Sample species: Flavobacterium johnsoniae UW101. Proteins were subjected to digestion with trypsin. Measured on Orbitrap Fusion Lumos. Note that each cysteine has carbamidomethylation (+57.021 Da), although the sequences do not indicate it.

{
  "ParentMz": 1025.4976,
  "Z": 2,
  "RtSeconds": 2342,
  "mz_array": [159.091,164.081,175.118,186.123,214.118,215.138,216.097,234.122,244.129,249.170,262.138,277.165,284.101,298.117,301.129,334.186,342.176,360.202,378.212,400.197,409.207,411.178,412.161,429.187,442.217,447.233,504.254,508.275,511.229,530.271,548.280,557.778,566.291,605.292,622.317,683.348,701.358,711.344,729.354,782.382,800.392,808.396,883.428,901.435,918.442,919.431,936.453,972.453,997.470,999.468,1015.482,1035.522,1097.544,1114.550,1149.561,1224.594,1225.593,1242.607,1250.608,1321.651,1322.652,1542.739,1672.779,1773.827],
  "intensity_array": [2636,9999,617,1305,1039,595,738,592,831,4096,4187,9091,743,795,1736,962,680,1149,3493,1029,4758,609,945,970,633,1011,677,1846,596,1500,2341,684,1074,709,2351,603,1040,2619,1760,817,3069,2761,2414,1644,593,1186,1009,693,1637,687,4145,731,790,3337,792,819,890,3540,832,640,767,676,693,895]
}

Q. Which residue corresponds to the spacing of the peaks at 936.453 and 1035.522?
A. Subtraction gives 99.069, which matches the residue mass of valine (V) (99.068).

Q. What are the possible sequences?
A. {"(+26.02)-HLTSTYATNVQWNVFDK": 0.85}

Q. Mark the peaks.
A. 262.138: y2 | 409.207: y3 | 508.275: y4 | 622.317: y5 | 808.396: y6 | 936.453: y7 | 1035.522: y8 | 1149.561: y9 | 1250.608: y10 | 1321.651: y11 | 1672.779: y14 | 1773.827: y15 | 164.081: b1 | 277.165: b2 | 378.212: b3 | 566.291: b5 | 729.354: b6 | 800.392: b7 | 901.435: b8 | 1015.482: b9 | 1114.550: b10 | 557.778: b10++ | 1242.607: b11 | 1542.739: b13 | 244.129: y2-H2O | 605.292: y5-NH3 | 918.442: y7-H2O | 919.431: y7-NH3 | 360.202: b3-H2O | 447.233: b4-H2O | 548.280: b5-H2O | 711.344: b6-H2O | 782.382: b7-H2O | 883.428: b8-H2O | 442.217: b8-H2O++ | 997.470: b9-H2O | 1224.594: b11-H2O | 249.170: a2 | 701.358: a6 | 186.123: internal NV-CO | 214.118: internal NV | 215.138: internal LT | 216.097: internal TN | 301.129: internal WN | 342.176: internal NVQ | 400.197: internal WNV | 429.187: internal QWN | 159.091: Imm-W | 1225.593: b11-H2O M+1 | 1322.652: y11 M+1

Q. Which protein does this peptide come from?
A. SusC-like TonB-dependent receptor (Fjoh_0736, A5FLZ8), residues 546 to 562.

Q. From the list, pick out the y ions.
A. y2, y3, y4, y5, y6, y7, y8, y9, y10, y11, y14 and y15.

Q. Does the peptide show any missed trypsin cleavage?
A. Missed sites: 0.

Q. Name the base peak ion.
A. At m/z 164.081: b1, corresponding to the first residue (H), charge 1+.